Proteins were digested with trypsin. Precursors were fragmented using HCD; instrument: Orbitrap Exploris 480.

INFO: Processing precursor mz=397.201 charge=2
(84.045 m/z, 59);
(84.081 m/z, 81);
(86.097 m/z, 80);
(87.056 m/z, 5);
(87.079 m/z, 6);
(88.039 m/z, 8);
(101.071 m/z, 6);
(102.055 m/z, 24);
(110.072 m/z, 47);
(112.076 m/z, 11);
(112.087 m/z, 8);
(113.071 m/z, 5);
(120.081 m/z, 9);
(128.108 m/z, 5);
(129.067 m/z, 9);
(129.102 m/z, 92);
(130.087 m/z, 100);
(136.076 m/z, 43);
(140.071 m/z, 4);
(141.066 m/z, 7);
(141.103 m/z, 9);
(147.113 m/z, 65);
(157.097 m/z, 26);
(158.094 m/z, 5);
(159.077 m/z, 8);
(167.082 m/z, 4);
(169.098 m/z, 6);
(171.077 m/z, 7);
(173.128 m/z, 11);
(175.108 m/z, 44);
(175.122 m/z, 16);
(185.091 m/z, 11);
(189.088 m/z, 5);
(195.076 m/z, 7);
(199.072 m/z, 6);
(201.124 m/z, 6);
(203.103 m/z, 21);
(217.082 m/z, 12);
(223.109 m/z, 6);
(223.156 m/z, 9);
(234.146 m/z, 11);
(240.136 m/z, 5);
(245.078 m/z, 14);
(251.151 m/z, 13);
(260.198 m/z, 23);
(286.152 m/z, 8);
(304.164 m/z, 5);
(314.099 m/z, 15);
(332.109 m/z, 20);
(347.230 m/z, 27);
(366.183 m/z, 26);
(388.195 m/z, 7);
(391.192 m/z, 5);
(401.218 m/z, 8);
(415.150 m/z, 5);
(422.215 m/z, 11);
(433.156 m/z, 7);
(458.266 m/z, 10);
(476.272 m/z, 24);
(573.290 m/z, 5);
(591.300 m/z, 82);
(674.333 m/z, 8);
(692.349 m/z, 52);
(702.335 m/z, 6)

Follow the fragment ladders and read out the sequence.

The precursor m/z of 397.201 at charge 2+ translates to a neutral mass of 792.387 Da.

Reading the y ions from the C-terminus, with water plus a proton (19.018) as the start:
y1 147.113: +128.095 = K
y2 260.198: +113.085 = L/I
y3 347.230: +87.032 = S
y4 476.272: +129.042 = E
y5 591.300: +115.028 = D
y6 692.349: +101.049 = T
What remains between the final y ion and the whole peptide (MH+)? 101.05 = T

Match: TTDESLK, calculated mass 792.387 Da. Caveat: nothing in these steps tells L from I.

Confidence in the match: 0.99
Ions assigned:
y1+ 147.113
y2+ 260.198
y3+ 347.230
y4+ 476.272
y5+ 591.300
y6+ 692.349
b2+ 203.103
y1-H2O+ 129.102
y1-NH3+ 130.087
y4-H2O+ 458.266
y5-H2O+ 573.290
y6-H2O+ 674.333
b2-H2O+ 185.091
a2+ 175.108
precursor-H2O++ 388.195
int. SL-CO 173.128
int. TD-CO 189.088
int. TD-H2O 199.072
int. SL 201.124
int. TD 217.082
int. DE 245.078
int. DES-H2O 314.099
int. DES 332.109
int. TDES 433.156
immonium E-H2O 84.045
immonium K-NH3 84.081
immonium L/I 86.097
immonium D 88.039
immonium E 102.055